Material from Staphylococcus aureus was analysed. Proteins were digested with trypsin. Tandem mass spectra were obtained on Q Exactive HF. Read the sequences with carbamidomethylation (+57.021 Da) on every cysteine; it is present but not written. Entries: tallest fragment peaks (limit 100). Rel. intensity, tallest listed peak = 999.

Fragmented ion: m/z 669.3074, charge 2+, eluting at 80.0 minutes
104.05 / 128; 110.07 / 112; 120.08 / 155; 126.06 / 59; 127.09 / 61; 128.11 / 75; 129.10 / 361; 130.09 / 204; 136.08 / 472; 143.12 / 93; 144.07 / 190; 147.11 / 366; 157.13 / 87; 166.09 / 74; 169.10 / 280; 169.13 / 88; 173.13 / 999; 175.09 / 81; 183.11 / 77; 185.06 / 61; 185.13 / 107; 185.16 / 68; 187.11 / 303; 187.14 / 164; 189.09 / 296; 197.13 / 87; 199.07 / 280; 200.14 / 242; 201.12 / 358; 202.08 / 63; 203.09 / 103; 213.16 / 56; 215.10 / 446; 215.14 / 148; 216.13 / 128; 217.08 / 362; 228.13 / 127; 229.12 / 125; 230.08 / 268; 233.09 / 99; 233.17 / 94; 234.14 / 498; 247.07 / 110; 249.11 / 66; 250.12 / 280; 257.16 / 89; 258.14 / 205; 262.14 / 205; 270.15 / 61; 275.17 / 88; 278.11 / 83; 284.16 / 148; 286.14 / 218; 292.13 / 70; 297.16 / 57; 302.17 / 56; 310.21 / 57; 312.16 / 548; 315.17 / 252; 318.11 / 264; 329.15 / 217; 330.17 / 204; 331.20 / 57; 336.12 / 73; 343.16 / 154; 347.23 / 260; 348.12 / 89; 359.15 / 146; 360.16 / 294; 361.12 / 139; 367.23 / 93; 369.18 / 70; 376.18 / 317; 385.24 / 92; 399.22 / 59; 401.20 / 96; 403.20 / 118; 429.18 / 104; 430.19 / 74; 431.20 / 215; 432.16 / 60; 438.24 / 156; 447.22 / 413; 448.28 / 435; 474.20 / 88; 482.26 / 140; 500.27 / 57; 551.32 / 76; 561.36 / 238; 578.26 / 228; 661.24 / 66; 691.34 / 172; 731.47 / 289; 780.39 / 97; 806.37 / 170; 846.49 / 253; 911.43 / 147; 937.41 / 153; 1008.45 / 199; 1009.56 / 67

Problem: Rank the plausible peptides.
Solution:
1) DTIAMDLMANDK (99%)

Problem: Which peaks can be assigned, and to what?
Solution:
147.11	y1+
262.14	y2+
376.18	y3+
447.22	y4+
578.26	y5+
691.34	y6+
806.37	y7+
937.41	y8+
1008.45	y9+
217.08	b2+
330.17	b3+
401.20	b4+
129.10	y1-H2O+
130.09	y1-NH3+
359.15	y3-NH3+
430.19	y4-NH3+
199.07	b2-H2O+
312.16	b3-H2O+
189.09	a2+
302.17	a3+
318.11	internal AMD
360.16	internal MDL
431.20	internal IAMD
432.16	internal MAND
104.05	imm(M)

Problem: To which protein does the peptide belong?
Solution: PTS system fructose-specific EIIABC component (fruA_1, A0A6N2ZFK6), residues 10 to 21 (shared; other genes: 9).

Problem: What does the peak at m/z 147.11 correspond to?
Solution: Ion y1+ is the peak at m/z 147.11: the last residue (K), charge 1+.

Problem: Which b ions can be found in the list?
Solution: b2, b3 and b4.